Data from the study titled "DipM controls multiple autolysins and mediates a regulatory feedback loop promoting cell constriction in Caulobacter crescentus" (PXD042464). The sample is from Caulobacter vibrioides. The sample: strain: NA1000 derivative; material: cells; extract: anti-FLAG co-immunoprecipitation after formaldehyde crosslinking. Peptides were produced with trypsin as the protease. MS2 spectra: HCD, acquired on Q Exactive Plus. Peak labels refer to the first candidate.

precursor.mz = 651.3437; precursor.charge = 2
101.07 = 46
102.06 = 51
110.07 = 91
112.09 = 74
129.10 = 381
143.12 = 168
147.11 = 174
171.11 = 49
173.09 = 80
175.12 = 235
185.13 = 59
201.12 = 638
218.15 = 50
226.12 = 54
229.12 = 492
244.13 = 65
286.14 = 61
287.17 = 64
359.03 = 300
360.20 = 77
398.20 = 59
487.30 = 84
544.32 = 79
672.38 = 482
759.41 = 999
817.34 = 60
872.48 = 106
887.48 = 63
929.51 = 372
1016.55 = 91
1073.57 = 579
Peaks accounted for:
imm Q: 101.07
imm E: 102.06
imm R-NH3: 112.09
internal GL-CO: 143.12
internal GL: 171.11
y(1): 175.12
internal AI: 185.13
a(2): 201.12
b(2): 229.12
b(3): 286.14
y(5): 487.30
y(7): 672.38
y(8): 759.41
y(9): 872.48
y(10): 929.51
y(11): 1016.55
y(12): 1073.57
ID: VEGSGLSGQAGAIR (99%)
Formula: C53H92N18O20 | Error: -0.5 ppm | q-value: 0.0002 | Protein's organism: Caulobacter vibrioides | Observed mass: 1300.673 Da | Specificity: one end was not made by the enzyme | Residues whose order the peaks leave open: V1-E2, G8-Q9, A10-I13